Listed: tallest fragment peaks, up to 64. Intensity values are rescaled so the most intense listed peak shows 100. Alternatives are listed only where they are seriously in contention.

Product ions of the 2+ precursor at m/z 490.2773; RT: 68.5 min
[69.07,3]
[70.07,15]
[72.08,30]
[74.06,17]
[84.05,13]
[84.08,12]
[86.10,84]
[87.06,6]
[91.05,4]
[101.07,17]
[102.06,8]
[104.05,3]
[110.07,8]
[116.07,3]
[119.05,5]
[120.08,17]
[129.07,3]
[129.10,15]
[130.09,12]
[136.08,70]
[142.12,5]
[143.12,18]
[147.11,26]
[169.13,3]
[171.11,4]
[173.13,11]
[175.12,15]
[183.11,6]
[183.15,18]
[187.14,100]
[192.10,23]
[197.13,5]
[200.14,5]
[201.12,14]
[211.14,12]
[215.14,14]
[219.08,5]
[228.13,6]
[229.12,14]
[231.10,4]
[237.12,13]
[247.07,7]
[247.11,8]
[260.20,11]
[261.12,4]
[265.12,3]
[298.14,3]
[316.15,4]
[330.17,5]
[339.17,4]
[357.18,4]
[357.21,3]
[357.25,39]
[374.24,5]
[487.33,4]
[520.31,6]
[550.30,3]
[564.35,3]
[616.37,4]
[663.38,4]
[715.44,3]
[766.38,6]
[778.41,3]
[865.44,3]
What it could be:
#1 YTVELNLK	near certain
Theoretical neutral mass: 978.5386 Da
Share of listed intensity explained: 44%
Backbone bonds with an ion: 6 of 7
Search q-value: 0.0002
Protein: Metal-staphylopine-binding protein CntA (cntA, A0A0H3JTL0)
Location: 144-151
Neutral mass: 978.540 Da
Peak identities:
ion	m/z
imm V	72.08
imm T	74.06
imm E-H2O	84.05
imm K-NH3	84.08
imm L/I	86.10
imm N	87.06
imm E	102.06
y1-H2O	129.10
y1-NH3	130.09
imm Y	136.08
y1	147.11
a2	237.12
b2-H2O	247.11
y2	260.20
b2	265.12
internal ELN-H2O	339.17
internal ELN	357.18
y3-NH3	357.21
y3	374.24
y4	487.33
y5	616.37
y6	715.44
Looks chimeric with: TLDMYPIK [z=2] - b2 215.14, b3 330.17, y3 357.25, y4 520.31, y6 766.38

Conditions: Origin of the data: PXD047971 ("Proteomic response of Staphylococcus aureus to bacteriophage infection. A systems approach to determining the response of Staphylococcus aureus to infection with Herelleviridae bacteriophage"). The specimen is from Staphylococcus aureus. The proteins underwent trypsin digestion. Tandem mass spectra were obtained on Q Exactive HF.